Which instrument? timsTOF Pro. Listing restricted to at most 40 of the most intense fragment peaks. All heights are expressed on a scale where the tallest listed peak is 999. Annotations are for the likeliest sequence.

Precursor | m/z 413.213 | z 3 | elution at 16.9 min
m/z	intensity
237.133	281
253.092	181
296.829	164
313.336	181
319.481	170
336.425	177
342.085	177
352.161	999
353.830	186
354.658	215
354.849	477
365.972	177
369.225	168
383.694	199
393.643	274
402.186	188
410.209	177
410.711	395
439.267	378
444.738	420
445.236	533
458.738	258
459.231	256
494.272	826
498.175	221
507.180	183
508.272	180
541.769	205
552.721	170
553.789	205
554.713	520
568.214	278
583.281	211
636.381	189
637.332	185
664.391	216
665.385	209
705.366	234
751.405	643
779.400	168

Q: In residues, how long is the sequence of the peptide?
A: 13 residues.

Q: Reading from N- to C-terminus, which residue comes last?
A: It is glycine (G).

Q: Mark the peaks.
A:
- 237.133: b2
- 352.161: b3
- 705.366: b7
- 410.209: b9++
- 458.738: b10++
- 508.272: b11++

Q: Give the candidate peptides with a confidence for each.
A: VHDPAGKGGPVFG (firm)

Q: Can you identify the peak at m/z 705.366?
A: That's b7 at m/z 705.366, in other words the first 7 residues (VHDPAGK), charge 1+.

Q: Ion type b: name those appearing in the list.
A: b2, b3, b7, b9, b10 and b11.